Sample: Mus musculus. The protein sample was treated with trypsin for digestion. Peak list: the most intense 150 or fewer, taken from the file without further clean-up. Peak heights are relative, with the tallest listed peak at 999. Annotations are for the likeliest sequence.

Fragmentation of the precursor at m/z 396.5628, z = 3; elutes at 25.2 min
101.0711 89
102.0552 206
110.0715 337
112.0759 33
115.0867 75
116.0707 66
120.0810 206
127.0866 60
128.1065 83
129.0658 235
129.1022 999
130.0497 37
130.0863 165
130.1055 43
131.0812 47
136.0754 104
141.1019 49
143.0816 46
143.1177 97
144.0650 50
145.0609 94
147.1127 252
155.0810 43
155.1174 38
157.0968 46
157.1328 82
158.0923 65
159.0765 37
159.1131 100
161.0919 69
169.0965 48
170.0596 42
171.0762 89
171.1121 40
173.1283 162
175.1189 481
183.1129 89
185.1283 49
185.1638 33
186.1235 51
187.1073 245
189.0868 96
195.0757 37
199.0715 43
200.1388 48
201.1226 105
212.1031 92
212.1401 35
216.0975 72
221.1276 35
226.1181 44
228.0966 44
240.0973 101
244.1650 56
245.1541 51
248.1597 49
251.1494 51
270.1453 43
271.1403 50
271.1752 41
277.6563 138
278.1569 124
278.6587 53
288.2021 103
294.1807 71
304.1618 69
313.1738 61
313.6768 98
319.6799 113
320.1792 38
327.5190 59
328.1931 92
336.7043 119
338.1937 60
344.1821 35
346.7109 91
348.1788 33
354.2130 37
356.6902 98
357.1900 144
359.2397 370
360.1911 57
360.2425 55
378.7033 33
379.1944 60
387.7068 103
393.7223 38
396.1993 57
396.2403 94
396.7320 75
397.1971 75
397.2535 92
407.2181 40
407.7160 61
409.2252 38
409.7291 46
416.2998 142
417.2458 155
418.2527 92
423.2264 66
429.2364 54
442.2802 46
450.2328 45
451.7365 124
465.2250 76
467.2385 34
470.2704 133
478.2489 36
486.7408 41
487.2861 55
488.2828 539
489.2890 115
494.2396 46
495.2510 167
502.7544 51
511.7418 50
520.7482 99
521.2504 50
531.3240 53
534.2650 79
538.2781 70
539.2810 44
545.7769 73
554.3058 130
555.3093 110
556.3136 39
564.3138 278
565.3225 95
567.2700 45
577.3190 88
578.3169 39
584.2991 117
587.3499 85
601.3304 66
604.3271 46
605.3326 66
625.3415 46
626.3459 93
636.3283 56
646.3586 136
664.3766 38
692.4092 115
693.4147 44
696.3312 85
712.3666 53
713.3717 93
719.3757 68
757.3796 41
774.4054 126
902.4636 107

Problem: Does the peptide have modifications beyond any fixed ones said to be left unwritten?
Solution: Nope.

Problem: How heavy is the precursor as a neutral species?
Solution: The m/z less the proton mass (1.00728), all multiplied by 3, is 1186.667 Da.

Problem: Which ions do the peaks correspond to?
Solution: 175.1189 = y1, 288.2021 = y2, 359.2397 = y3, 488.2828 = y4, 587.3499 = y5, 294.1807 = y5 2+, 129.1022 = b2 2+, 487.2861 = b4, 601.3304 = b5, 158.0923 = y1-NH3, 271.1752 = y2-NH3, 470.2704 = y4-H2O, 171.1121 = b3-NH3 2+, 584.2991 = b5-NH3, 102.0552 = imm. E, 360.2425 = y3 iso1, 489.2890 = y4 iso1

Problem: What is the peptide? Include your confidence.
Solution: KKTENVEALR, 0.99
Probably co-isolated: VTSGAQDDLRK (3+, m/z 397.21): 147.1127 = y1, 201.1226 = b2, 416.2998 = y3, 531.3240 = y4, 774.4054 = y6, 902.4636 = y8